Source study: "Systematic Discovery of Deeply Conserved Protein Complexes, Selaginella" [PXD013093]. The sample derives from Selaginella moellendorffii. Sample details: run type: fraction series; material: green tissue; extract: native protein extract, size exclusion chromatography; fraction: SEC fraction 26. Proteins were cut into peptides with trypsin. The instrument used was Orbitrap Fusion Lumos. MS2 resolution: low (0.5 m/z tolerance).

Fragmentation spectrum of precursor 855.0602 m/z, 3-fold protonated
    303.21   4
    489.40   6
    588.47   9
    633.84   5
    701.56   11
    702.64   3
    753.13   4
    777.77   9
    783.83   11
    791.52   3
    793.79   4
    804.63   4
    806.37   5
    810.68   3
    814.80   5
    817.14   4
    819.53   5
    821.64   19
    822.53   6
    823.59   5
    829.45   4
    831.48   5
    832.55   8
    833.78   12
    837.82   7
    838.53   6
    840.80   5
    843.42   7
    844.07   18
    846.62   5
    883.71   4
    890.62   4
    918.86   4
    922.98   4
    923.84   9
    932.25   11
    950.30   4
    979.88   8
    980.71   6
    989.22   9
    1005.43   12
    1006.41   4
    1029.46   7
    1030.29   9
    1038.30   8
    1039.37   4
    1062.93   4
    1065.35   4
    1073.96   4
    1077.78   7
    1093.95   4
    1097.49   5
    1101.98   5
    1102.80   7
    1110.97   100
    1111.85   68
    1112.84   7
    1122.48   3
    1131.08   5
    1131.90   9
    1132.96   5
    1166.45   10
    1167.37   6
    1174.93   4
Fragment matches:
y2 303.21
y5 588.47
y6 701.56
y14++ 832.55
y17++ 1005.43
y19++ 1110.97
b16++ 932.25
b20++ 1131.08
b17-NH3++ or b17-H2O++ 979.88
y6 13C 702.64
Match: NTQPNPTFHNFGDDNYLVADQR
Confidence: 99%
PTMs: none | Molecular formula: C111H159N33O38 | Bonds covered: 6 of 21 | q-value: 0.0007 | Precursor neutral mass: 2562.159 Da